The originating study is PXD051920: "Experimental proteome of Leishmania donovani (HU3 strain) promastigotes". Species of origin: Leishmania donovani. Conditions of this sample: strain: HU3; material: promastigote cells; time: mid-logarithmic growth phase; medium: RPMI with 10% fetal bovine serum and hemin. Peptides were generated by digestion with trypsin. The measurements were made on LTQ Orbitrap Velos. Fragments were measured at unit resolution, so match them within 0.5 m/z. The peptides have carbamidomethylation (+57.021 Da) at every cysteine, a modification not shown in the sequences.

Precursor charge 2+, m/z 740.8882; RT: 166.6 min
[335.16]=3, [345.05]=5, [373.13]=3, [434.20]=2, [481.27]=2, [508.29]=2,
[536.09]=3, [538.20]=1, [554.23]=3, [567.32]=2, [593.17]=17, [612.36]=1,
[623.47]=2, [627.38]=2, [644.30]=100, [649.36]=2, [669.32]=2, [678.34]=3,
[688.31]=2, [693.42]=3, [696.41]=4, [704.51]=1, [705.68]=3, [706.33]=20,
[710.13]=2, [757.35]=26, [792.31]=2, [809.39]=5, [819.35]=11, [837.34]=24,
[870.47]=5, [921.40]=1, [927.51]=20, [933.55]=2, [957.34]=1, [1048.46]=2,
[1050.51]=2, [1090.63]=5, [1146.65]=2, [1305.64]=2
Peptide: EGGFYGLIPLVCR
Est. probability: 0.99
Alternatives: n/a
PTMs: only the fixed ones
Monoisotopic mass: 1479.7544 Da
Error: +5.0 ppm
Share of listed intensity explained: 83%
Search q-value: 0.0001
Precursor neutral mass: 1479.762 Da
Stretches of unproven order: E1-F4, P9-L10, C12-R13
Ions assigned: 335.16 y2, 373.13 b4-H2O, 434.20 y3, 536.09 b5-H2O, 554.23 b5, 593.17 b6-H2O, 644.30 y5, 706.33 b7-H2O, 757.35 y6, 809.39 a8, 819.35 b8-H2O, 837.34 b8, 870.47 y7, 927.51 y8, 1090.63 y9, 1146.65 b11